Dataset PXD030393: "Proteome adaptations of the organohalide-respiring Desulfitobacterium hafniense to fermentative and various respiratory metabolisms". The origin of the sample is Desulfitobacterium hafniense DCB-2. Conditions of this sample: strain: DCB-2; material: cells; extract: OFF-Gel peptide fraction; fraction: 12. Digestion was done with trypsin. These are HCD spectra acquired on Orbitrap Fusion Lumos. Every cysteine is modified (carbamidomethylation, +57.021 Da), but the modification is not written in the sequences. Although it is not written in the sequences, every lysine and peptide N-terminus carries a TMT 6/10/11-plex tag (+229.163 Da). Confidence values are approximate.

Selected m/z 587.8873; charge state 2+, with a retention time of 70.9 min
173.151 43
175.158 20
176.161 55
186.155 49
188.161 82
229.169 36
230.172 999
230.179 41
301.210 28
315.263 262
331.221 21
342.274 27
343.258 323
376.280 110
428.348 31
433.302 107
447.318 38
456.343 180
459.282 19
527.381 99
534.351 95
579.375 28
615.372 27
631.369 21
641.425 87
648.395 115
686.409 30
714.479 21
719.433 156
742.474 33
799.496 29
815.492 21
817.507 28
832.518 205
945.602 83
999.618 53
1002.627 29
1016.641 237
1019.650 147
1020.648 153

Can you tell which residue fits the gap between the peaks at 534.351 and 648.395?
The separation is 114.044, consistent with asparagine (N) at residue mass 114.043.

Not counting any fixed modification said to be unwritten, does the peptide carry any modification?
None to report.

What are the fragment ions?
cleaved tag at 230.172 | a1 at 315.263 | b1 at 343.258 | y1 at 376.280 | a2 at 428.348 | y2 at 433.302 | b2 at 456.343 | b3 at 527.381 | y3 at 534.351 | parent-NH3++ at 579.375 | y4-NH3 at 631.369 | b4 at 641.425 | y4 at 648.395 | a5 at 714.479 | y5 at 719.433 | b5 at 742.474 | b6 at 799.496 | y6-NH3 at 815.492 | y6 at 832.518

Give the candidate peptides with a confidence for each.
1. ILANTGK (prob. 0.99)

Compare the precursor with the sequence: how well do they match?
The calculated m/z comes out at 587.8816, for an error of +9.6 ppm.

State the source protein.
Uncharacterized protein (Dhaf_3302, B8G2H0), residues 115 to 121.

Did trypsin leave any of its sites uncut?
Missed sites: 0.